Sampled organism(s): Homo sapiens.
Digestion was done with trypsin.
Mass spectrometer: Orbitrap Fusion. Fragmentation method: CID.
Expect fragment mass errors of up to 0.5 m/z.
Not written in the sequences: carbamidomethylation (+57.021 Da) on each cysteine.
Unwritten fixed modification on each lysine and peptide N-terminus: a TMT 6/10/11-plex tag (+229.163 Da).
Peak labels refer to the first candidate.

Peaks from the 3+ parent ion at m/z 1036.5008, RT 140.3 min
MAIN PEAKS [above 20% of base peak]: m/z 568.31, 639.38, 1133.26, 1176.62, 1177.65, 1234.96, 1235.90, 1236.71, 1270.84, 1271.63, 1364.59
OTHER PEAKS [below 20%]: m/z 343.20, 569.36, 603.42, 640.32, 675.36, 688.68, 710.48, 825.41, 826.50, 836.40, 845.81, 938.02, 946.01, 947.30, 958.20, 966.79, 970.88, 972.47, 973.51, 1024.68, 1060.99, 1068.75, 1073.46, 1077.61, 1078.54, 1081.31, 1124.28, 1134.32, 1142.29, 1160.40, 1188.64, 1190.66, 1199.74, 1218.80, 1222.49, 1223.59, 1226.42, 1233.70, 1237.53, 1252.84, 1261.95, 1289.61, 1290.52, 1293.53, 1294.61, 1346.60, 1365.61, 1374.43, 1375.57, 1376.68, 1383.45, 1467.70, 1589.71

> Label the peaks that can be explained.
343.20 (y3 or b1), 568.31 (y5), 569.36 (y5 13C), 603.42 (b3), 639.38 (y6), 640.32 (y6 13C), 710.48 (y7), 825.41 (y8), 826.50 (y8 13C), 836.40 (b13-H2O²⁺), 938.02 (y17²⁺), 966.79 (y18²⁺), 972.47 (y9), 973.51 (y9 13C), 1068.75 (b17²⁺), 1073.46 (y10), 1077.61 (b7), 1078.54 (b7 13C), 1133.26 (b18-H2O²⁺), 1176.62 (b8), 1177.65 (b8 13C), 1188.64 (y11), 1190.66 (b19-H2O²⁺), 1199.74 (b19²⁺), 1233.70 (b9), 1234.96 (b20²⁺), 1270.84 (b21²⁺), 1289.61 (y12), 1290.52 (y12 13C)

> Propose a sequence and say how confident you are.
LFITDEEVGPEETETDTFDAAPQPAR, almost certain